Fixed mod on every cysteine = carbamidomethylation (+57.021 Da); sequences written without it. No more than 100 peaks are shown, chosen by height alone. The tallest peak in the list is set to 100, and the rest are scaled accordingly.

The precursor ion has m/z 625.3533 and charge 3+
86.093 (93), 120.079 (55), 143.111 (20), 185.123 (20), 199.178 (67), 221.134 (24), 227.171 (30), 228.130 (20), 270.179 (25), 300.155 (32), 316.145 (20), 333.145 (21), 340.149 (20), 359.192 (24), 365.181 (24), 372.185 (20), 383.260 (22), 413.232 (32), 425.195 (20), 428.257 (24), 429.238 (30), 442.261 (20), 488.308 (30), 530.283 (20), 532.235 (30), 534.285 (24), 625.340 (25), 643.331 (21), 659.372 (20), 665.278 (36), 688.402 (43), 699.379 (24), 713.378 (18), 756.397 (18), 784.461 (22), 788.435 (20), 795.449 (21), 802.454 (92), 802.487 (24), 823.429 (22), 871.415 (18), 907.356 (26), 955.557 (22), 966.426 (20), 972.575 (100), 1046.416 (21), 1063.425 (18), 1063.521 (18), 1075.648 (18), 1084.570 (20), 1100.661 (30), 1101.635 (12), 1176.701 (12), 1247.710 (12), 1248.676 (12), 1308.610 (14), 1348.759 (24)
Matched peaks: y4 488.308; y7 +NSL 802.454; y9 +GL 972.575; y11 +FQ 1247.710; y12 +T 1348.759; b4 413.232; y7-H2O 784.461; y9-NH3 955.557; a2 199.178; int. IEG 300.155; int. GLNS 372.185; int. SLEV 429.238; immonium L/I 86.093; immonium F 120.079
Interpretation: LIEGLTFQGLNSLEVLK
Reliability: good, 90%
Lower-ranked matches: none found
PTMs: none
Monoisotopic mass: 1873.0561 Da
Mass error: -9.6 ppm
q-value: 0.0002
From protein: Leucine-rich repeats and immunoglobulin-like domains protein 1 (LRIG1, Q96JA1)
Order taken from the database: L1-G4, F7-Q8, G9-L10, N11-L13, E14-K17

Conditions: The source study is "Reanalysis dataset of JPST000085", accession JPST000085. The material is from Homo sapiens. Recorded for this sample: strain: 585A1 induced pluripotent stem cell line; material: cells. For digestion, trypsin was used. The peptides were measured on TripleTOF 5600.